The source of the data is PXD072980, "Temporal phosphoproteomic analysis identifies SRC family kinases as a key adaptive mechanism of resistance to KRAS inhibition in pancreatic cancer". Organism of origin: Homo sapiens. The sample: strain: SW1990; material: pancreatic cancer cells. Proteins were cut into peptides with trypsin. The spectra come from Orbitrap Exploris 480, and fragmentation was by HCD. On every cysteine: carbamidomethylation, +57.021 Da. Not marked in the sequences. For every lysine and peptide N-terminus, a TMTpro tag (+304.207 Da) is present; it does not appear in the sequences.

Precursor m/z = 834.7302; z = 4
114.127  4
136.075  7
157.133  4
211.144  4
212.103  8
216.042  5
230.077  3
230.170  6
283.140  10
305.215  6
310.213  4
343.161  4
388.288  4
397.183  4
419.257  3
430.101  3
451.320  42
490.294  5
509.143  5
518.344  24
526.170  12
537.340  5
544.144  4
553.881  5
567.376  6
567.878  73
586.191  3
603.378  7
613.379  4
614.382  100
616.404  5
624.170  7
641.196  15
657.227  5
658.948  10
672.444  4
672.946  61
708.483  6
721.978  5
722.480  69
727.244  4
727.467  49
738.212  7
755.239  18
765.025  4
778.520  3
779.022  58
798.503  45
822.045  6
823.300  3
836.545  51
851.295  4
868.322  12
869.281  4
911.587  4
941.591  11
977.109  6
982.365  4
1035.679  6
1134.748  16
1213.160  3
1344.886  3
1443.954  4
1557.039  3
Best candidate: NAIKVPIVINPNAY[+79.9663]DNLAIYK
Probability: 99%
Backbone bonds with an ion: 16 of 20 | Source protein: Inactive tyrosine-protein kinase PEAK1 (PEAK1, Q9H792) | Protein positions: 622-642 | Stretches of unproven order: N10-N12, Y14-N16
Assigned peaks:
| m/z | ion |
|---|---|
| 136.075 | imm Y |
| 211.144 | internal-PI |
| 212.103 | internal-NP |
| 216.042 | imm Y(ph) |
| 230.077 | internal-DN |
| 283.140 | internal-PNA |
| 305.215 | intact tag |
| 310.213 | internal-VPI |
| 343.161 | internal-DNL |
| 397.183 | internal-NPNA |
| 419.257 | b1 |
| 430.101 | internal-AY[+79.9663]D |
| 451.320 | y1 |
| 490.294 | b2 |
| 518.344 | b4(2+) |
| 526.170 | internal-PNAY[+79.9663] |
| 537.340 | internal-PIVIN |
| 544.144 | internal-NAY[+79.9663]D |
| 567.878 | b5(2+) |
| 586.191 | internal-Y[+79.9663]DNL |
| 603.378 | b3 |
| 614.382 | y2 |
| 616.404 | b6(2+) |
| 641.196 | internal-PNAY[+79.9663]D |
| 672.946 | b7(2+) |
| 722.480 | b8(2+) |
| 727.467 | y3 |
| 755.239 | internal-PNAY[+79.9663]DN |
| 779.022 | b9(2+) |
| 798.503 | y4 |
| 911.587 | y5 |
| 941.591 | b12(2+) |
| 977.109 | b13(2+) |
| 1035.679 | b4 |
| 1134.748 | b5 |
| 1213.160 | b16(2+) |
| 1344.886 | b7 |
| 1443.954 | b8 |
| 1557.039 | b9 |